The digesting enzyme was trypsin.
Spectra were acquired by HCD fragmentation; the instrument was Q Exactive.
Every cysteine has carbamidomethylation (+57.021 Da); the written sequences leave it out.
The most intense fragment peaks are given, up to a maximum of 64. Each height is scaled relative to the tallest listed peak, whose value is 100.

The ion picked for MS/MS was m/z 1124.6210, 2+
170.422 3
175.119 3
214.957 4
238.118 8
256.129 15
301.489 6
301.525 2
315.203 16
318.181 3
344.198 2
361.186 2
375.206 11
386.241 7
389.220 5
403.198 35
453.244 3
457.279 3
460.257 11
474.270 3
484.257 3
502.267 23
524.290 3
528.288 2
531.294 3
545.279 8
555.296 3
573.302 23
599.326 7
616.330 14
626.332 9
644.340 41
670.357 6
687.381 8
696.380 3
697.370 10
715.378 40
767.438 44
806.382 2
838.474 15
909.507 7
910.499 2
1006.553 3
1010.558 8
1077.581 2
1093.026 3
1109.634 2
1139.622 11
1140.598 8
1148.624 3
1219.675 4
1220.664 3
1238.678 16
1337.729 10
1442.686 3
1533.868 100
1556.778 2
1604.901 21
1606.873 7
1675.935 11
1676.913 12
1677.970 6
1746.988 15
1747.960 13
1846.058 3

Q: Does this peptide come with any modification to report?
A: Negative.

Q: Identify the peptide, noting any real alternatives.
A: PSAFVAAAPVVVETAAPAAAAAPAK
P(correct): 0.99

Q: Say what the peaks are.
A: 238.12 b3-H2O, 256.13 b3, 315.20 y3, 318.18 int AFV, 375.21 a4, 386.24 y4, 389.22 int AFVA, 403.20 b4, 453.24 int PAAAAA, 457.28 y5, 474.27 a5, 484.26 b5-H2O, 502.27 b5, 555.30 b6-H2O, 573.30 b6, 626.33 b7-H2O, 644.34 b7, 687.38 a8, 697.37 b8-H2O, 715.38 b8, 767.44 y9, 838.47 y10, 909.51 y11, 1010.56 b11, 1109.63 b12, 1139.62 y13, 1220.66 b13-H2O, 1238.68 b13, 1337.73 y15, 1533.87 y17, 1604.90 y18, 1675.94 y19, 1746.99 y20, 1846.06 y21

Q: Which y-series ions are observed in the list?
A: y3, y4, y5, y9, y10, y11, y13, y15, y17, y18, y19, y20 and y21.

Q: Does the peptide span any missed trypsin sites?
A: Zero.

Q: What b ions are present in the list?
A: b3, b4, b5, b6, b7, b8, b11, b12 and b13.

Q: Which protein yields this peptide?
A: Large ribosomal subunit protein uL10 (RPLP0, P47826, Gallus gallus), residues 272 to 296.